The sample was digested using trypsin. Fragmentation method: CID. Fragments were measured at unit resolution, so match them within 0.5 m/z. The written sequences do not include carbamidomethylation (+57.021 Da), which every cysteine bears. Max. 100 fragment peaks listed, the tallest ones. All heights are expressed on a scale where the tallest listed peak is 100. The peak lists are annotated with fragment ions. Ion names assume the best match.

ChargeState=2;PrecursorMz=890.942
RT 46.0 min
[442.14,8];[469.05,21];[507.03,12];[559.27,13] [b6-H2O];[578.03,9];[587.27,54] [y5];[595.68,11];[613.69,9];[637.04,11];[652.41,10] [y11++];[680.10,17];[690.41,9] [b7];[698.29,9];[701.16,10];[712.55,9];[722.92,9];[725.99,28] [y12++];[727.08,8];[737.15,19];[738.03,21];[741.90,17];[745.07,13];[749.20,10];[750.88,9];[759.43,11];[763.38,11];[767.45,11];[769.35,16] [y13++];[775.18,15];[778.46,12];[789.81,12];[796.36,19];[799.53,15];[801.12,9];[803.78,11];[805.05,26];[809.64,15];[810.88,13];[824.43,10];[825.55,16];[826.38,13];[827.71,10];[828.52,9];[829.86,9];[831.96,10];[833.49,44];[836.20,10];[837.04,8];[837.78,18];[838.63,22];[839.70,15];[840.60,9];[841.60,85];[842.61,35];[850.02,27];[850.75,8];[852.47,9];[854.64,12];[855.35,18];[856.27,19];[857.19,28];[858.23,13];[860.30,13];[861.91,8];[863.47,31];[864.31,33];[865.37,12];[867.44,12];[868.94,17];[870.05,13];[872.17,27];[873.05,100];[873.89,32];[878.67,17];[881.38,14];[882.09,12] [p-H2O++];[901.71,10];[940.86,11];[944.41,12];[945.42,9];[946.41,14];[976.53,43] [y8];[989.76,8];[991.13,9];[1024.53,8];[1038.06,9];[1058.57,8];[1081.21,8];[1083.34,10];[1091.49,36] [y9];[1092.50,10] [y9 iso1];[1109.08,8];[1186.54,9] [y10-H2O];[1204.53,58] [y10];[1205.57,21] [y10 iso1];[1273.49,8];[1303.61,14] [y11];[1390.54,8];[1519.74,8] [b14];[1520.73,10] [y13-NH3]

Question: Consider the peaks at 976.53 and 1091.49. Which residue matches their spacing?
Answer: A residue mass of 115.03, that of aspartate (D), matches the observed gap of 114.96.

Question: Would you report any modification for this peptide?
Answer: None to report.

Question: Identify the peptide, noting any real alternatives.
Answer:
#1 GSVSFVIDCTKPVEDK, near certain, 99%

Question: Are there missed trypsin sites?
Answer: None were missed.

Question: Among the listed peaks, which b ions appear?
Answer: b7 and b14.